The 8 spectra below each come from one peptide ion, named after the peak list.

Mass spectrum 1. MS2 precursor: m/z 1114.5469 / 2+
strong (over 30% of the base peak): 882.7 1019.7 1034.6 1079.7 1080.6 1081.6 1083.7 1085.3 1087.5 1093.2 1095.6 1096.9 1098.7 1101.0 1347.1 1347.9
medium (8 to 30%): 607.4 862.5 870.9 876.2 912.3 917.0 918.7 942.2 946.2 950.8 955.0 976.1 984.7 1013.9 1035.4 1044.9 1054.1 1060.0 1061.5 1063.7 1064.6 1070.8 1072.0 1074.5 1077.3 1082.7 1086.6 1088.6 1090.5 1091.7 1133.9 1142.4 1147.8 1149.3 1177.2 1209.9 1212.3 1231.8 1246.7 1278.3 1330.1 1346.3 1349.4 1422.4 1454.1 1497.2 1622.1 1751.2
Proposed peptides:
- FIVEAANHPTEPEADEIFAK 90%
Measured neutral mass: 2227.079 Da
Residues the ladder does not order: F1-I2, V3-E4, A5-H8, P9-E11, P12-D15, I17-K20
Annotation: 1347.1 y12 | 882.7 b8 | 1019.7 y9 | 1347.9 y12+i | 1063.7 b10-NH3 | 984.7 y18^2 | 876.2 b16^2 | 870.9 y16^2 | 1064.6 b10-NH3+i | 1209.9 b11 | 1751.2 b16 | 1231.8 y11-H2O | 1622.1 b15 | 607.4 y5

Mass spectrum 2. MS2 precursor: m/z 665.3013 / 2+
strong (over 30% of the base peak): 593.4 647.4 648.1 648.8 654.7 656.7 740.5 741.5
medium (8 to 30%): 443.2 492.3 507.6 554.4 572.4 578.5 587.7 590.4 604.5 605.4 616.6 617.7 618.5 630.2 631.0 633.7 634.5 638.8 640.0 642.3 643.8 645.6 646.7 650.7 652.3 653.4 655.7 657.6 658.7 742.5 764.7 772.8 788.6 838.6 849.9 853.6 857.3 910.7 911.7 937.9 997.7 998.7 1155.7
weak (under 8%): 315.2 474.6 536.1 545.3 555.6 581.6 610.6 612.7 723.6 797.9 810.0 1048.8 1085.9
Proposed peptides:
- SSASSGIFTDSDR 99%
Measured neutral mass: 1328.588 Da
Residues the ladder does not order: A3-S4, D10-R13
Annotation: 656.7 precursor-H2O^2 | 740.5 y6 | 593.4 y5 | 910.7 y8 | 578.5 y11^2 | 590.4 b7 | 853.6 y7 | 997.7 y9 | 911.7 y8+i | 572.4 b7-H2O | 838.6 b9 | 492.3 y4 | 1155.7 y11 or b12 | 315.2 b4-H2O

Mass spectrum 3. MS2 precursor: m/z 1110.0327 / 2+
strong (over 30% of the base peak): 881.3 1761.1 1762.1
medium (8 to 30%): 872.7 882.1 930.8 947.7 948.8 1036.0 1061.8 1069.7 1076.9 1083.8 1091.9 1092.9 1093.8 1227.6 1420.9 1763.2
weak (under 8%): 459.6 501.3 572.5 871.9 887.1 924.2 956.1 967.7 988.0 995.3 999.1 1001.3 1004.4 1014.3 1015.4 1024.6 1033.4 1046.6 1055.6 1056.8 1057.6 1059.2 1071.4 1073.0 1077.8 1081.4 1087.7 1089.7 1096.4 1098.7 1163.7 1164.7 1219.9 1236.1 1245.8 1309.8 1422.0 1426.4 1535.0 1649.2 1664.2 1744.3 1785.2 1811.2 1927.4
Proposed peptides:
- LVFVPENGEASEFEVYDFK 99%
Measured neutral mass: 2218.051 Da
Residues the ladder does not order: L1-V2, F3-V4, P5-E6, G8-A10, F13-V15, D17-K19
Annotation: 881.3 y15^2 | 1761.1 y15 | 1762.1 y15+i | 930.8 y16^2 or y7-NH3 | 1420.9 y12 | 1076.9 y8 | 947.7 y7 | 1535.0 y13 | 1163.7 y9 | 1004.4 y17^2 | 967.7 b9-H2O | 1422.0 y12+i | 572.5 y4 | 1164.7 y9+i | 1811.2 b16 | 1077.8 y8+i | 459.6 b4

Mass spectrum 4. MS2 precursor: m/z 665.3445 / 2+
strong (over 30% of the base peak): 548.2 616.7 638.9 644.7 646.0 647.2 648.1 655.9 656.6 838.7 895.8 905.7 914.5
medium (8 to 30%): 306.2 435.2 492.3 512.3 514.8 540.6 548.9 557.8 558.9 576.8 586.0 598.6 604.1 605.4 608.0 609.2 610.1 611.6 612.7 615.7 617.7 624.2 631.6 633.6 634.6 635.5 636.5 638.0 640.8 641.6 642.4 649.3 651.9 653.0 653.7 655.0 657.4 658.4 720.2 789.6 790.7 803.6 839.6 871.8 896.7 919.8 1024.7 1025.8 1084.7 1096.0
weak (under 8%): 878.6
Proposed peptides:
- YAAEGPAPNGALAK 90%
Measured neutral mass: 1328.674 Da
Residues the ladder does not order: Y1-A3, P6-K14
Annotation: 895.8 y10 | 838.7 y9 | 656.6 precursor-H2O^2 | 1024.7 y11 | 896.7 y10+i | 839.6 y9+i | 1025.8 y11+i | 492.3 b5 | 435.2 b4 | 306.2 b3 | 878.6 y10-NH3

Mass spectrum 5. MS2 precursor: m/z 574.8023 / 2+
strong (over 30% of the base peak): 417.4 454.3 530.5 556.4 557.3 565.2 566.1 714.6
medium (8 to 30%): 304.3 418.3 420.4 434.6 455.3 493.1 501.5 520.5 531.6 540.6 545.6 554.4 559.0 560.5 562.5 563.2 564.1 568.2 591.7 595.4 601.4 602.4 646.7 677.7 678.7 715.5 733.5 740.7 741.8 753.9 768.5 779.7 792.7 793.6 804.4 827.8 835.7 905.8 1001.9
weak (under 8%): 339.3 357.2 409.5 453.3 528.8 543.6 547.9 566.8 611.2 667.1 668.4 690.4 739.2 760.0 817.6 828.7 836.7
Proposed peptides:
- ENLDFLLER 99%
Measured neutral mass: 1147.590 Da
Residues the ladder does not order: E1-N2, E8-R9
Annotation: 566.1 precursor-H2O^2 | 530.5 y4 | 454.3 b4-H2O | 417.4 y3 | 792.7 y6 | 601.4 b5-H2O | 677.7 y5 | 304.3 y2 | 905.8 y7 | 531.6 y4+i | 793.6 y6+i | 418.3 y3+i | 357.2 b3 | 453.3 y7^2 | 817.6 a7 | 339.3 b3-H2O

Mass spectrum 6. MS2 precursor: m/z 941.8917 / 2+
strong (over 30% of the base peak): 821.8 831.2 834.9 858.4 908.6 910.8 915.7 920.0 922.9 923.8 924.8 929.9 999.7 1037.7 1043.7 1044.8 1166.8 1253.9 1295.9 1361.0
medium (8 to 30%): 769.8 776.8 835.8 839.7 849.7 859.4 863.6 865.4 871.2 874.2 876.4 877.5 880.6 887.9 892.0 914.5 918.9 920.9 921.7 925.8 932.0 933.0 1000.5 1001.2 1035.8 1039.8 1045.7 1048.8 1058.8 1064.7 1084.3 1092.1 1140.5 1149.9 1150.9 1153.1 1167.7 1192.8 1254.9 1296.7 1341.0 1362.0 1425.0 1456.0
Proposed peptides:
- EEEAEEEEDEEAGFLK 90%
Measured neutral mass: 1881.769 Da
Residues the ladder does not order: E1-E5, D9-K16
Annotation: 908.6 y8 | 1295.9 y11 | 1166.8 y10 | 1037.7 y9 | 1167.7 y10+i | 1296.7 y11+i | 933.0 precursor-H2O^2

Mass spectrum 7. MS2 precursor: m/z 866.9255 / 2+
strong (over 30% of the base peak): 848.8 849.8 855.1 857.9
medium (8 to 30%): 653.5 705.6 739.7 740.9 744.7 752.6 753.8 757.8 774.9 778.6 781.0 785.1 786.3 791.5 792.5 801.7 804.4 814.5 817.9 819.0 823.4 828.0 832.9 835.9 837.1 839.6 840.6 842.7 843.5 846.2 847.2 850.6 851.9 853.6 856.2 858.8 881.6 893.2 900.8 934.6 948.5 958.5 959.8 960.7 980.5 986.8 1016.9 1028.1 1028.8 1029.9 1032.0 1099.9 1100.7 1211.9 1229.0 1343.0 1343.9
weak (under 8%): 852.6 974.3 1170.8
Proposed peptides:
- VGAYDQAFEVYETLK 99%
Measured neutral mass: 1731.836 Da
Residues the ladder does not order: V1-Y4, D5-Q6, Y11-K15
Annotation: 857.9 precursor-H2O^2 | 653.5 y5 | 1028.8 y8 | 752.6 y6 | 1099.9 y9 | 1343.0 y11 | 881.6 y7 | 705.6 b7 | 1029.9 y8+i | 852.6 b8

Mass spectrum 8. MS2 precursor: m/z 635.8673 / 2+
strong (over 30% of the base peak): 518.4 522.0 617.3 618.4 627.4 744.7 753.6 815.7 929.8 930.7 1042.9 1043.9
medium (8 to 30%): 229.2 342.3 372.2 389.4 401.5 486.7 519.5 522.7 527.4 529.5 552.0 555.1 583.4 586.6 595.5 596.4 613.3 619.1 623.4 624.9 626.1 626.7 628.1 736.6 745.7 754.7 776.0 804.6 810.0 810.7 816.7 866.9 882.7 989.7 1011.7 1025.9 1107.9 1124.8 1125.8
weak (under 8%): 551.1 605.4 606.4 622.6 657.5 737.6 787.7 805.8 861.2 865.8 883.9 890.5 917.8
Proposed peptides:
- DILNALIEEIK 99%
Measured neutral mass: 1269.720 Da
Residues the ladder does not order: D1-I2
Annotation: 929.8 y8 | 1042.9 y9 | 522.0 y9^2 | 518.4 y4 | 744.7 y6 | 930.7 y8+i | 815.7 y7 | 753.6 b7 | 1043.9 y9+i | 527.4 b5 | 1124.8 b10 | 623.4 b6-NH3 | 1125.8 b10+i | 389.4 y3 | 882.7 b8 | 745.7 y6+i | 1011.7 b9 | 754.7 b7+i | 816.7 y7+i | 736.6 b7-NH3 | 229.2 b2 | 519.5 y4+i | 342.3 b3 | 883.9 b8+i | 737.6 b7-NH3+i | 622.6 b6-H2O

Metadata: This sample is of Selaginella moellendorffii origin. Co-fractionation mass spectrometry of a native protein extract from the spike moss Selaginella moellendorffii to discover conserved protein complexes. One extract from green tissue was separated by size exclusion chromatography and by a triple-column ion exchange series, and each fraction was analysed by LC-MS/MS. Digestion enzyme: trypsin. Instrument = Orbitrap Fusion Lumos. The fragment scans are low resolution (about ±0.5 m/z).